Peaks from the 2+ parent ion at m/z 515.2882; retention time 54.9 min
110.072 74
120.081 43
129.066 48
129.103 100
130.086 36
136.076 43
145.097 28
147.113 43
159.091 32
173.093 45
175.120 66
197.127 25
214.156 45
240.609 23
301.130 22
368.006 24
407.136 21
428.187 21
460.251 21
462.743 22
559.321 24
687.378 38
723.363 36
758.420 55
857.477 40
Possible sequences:
1) TAVAQVIGDR	near certain, 99%
Modifications: none | Elemental formula: C43H76N14O15 | Precursor mass error: +0.4 ppm | Cleavages seen: 6 of 9 | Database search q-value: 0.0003 | Organism: Mus musculus | Observed mass: 1028.562 Da | Order taken from the database: T1-A2, I7-D9
Peak annotations:
m/z 145.097: a2
m/z 173.093: b2
m/z 175.120: y1
m/z 460.251: y4
m/z 559.321: y5
m/z 687.378: y6
m/z 758.420: y7
m/z 857.477: y8

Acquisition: The sample material stems from Mus musculus. Digestion of the proteins employed trypsin. Measured on Orbitrap Exploris 480 (HCD).